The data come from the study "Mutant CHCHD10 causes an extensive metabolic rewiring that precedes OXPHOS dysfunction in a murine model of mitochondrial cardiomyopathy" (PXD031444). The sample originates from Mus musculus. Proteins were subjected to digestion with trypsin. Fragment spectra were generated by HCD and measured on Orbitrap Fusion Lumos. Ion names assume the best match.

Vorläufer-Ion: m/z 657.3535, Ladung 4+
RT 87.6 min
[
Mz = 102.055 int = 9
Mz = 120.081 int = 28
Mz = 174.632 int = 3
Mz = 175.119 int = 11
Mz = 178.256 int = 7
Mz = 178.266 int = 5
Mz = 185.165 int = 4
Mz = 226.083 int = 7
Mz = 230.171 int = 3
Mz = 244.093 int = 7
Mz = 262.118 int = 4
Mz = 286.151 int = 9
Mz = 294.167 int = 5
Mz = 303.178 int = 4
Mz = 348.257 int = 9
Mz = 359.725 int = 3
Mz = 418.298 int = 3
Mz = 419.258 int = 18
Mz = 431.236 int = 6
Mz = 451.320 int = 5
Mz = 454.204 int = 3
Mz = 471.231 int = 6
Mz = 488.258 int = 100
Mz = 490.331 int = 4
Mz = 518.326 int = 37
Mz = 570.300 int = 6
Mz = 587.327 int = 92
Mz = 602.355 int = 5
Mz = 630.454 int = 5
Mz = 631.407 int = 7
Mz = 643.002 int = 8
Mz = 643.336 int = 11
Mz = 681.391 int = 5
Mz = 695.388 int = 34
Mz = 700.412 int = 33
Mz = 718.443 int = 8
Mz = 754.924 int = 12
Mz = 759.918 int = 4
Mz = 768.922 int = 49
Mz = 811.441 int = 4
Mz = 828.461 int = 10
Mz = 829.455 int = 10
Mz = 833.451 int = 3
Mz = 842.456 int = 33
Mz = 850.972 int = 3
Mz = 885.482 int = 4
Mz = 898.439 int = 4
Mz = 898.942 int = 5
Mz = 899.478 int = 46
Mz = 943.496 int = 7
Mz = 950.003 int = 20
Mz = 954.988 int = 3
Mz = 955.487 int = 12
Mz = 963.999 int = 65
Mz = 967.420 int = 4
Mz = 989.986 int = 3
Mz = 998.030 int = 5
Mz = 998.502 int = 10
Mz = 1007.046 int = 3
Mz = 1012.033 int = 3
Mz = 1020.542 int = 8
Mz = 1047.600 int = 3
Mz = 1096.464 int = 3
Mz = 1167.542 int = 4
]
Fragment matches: y1 at 175.119, y2 at 303.178, y3 at 431.236, y4 at 488.258, y5 at 587.327, y5^2+ at 294.167, y6 at 700.412, y7 at 829.455, y8 at 943.496, y15^2+ at 898.439, y16^2+ at 954.988, y17^2+ at 998.502, b1 at 419.258, b2 at 518.326, b3 at 631.407, b4 at 718.443, b7 at 1047.600, b8^2+ at 602.355, b10^2+ at 695.388, b11^2+ at 768.922, b12^2+ at 842.456, b13^2+ at 899.478, b14^2+ at 963.999, b15^2+ at 1020.542, y2-17 at 286.151, y4-17 at 471.231, y5-17 at 570.300, y7-18 at 811.441, y17-17^2+ at 989.986, b11-18^2+ at 759.918, b12-18^2+ at 833.451, b14-17^2+ at 955.487, b15-17^2+ at 1012.033, a2 at 490.331, NE-18 internal at 226.083, NE internal at 244.093, FN internal at 262.118, imm. E at 102.055, imm. F at 120.081, y15^2+ isotope at 898.942
Candidate peptides:
1. (tmtpro)-NVLSLTDRGEFFNELVGQQR - 99%
PTMs: a TMTpro tag on the N-terminus
Molecular formula: C109[13C]7H185N31[15N]2O36
Theoretical neutral mass: 2625.3836 Da
Mass error: +0.5 ppm
Explained intensity: 83%
Bonds covered: 17 of 19
Precursor neutral mass: 2625.385 Da
Order not fixed by the main ion series: T6-D7, G9-E10